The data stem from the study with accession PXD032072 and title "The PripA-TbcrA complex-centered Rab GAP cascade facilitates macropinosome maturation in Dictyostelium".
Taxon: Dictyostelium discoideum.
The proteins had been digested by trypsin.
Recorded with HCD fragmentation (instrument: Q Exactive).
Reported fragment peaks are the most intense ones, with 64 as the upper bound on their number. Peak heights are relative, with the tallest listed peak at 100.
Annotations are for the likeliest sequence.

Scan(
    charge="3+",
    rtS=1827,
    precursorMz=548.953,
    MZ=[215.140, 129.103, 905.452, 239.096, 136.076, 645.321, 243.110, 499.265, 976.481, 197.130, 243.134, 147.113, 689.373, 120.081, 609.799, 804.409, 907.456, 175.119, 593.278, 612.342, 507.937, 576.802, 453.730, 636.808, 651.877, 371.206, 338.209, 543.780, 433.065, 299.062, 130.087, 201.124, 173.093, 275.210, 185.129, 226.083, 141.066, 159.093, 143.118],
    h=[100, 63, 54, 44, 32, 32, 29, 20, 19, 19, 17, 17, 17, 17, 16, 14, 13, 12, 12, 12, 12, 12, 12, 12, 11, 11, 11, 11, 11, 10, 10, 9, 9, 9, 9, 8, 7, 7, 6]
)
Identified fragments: 129.103 = y1-18, 130.087 = y1-17, 147.113 = y1, 159.093 = imm. W, 173.093 = int AT, 185.129 = int LA, 215.140 = a2, 243.110 = int NQ, 243.134 = b2, 275.210 = y2, 338.209 = b3-18, 543.780 = y9-18(2+), 609.799 = y10(2+), 636.808 = y11-17(2+), 645.321 = y11(2+), 689.373 = y5, 804.409 = y6, 905.452 = y7, 976.481 = y8
Putative IDs:
  ELLANQATDNWNKK, probability 99%
Modifications: none
Calculated monoisotopic mass: 1643.8267 Da
Bonds covered: 9 of 13
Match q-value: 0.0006
Species: Dictyostelium discoideum
Precursor neutral mass: 1643.837 Da
Residues the ladder does not order: E1-L2, N5-Q6, N10-N12